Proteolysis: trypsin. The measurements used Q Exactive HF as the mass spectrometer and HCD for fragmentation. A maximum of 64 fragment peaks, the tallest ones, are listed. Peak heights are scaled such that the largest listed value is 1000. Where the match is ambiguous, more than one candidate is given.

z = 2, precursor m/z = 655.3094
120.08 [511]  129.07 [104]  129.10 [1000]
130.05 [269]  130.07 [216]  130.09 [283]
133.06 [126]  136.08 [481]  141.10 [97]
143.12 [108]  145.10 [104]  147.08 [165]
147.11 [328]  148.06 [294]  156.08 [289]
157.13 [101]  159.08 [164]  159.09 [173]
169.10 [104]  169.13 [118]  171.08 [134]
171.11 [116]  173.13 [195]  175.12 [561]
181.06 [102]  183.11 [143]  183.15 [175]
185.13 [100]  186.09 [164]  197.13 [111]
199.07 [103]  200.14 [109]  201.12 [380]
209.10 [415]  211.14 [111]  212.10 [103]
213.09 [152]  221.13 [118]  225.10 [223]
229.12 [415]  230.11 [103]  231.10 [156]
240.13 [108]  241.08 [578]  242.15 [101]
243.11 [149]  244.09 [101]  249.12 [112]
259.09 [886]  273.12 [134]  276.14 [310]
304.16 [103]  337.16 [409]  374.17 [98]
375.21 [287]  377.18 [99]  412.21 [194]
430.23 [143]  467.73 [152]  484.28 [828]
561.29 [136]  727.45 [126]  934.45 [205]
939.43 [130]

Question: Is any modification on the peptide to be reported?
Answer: Yes. To report: oxidation on M1.

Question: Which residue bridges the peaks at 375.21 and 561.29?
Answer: Taking the difference yields 186.08, in agreement with tryptophan (W), residue mass 186.08.

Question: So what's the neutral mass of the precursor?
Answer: 1308.604 Da = 2 × (m/z − 1.00728).

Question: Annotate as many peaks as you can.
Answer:
148.06  y1
276.14  b2
375.21  b3
561.29  b4
934.45  b8
467.73  b8++
130.05  y1-H2O
259.09  y2-H2O
159.09  imm. W

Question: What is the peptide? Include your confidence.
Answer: M[+15.9949]KVWTSGQVEE, 0.99

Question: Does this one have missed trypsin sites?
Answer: Yes, 1; the enzyme did not cut after K2.

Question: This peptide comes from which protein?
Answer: Aquaporin-1 (Aqp1, Q02013), residues 242 to 252.